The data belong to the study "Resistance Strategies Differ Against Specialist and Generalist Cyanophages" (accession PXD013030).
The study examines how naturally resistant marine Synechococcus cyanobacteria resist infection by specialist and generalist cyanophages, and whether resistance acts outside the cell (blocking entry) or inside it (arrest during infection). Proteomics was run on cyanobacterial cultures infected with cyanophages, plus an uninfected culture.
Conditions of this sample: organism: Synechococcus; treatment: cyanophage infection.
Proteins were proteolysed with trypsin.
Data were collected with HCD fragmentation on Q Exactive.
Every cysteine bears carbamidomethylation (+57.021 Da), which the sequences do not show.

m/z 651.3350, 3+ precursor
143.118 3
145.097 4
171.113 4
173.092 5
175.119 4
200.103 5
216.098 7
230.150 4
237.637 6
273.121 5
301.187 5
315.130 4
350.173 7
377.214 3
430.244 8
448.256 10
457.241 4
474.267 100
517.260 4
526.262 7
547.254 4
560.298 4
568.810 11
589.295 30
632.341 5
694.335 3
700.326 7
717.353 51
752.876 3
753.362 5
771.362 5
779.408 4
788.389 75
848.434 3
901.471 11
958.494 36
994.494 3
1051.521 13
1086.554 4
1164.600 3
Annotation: internal GL-28 at 143.12, a2 at 145.10, internal GL at 171.11, b2 at 173.09, y1 at 175.12, internal AQ at 200.10, internal SQ at 216.10, internal TK at 230.15, y4^2+ at 237.64, internal SQG at 273.12, b3 at 301.19, internal AQD at 315.13, y6-18^2+ at 350.17, y3 at 377.21, b4-18 at 430.24, b4 at 448.26, y4-17 at 457.24, y4 at 474.27, b10-18^2+ at 517.26, b10^2+ at 526.26, internal PSFSQ at 547.25, y5 at 589.30, b6 at 632.34, y6-17 at 700.33, y6 at 717.35, y14^2+ at 752.88, y7-17 at 771.36, b7 at 779.41, y7 at 788.39, b8-18 at 848.43, y8 at 901.47, y9 at 958.49, b9 at 994.49, b10 at 1051.52, y10 at 1086.55, b11 at 1164.60
Leading candidate: ATKFPSFSQGLAQDPTTR
Reliability: 0.99
Mass error: +1.7 ppm
Order not fixed by the main ion series: A1-T2, P5-S6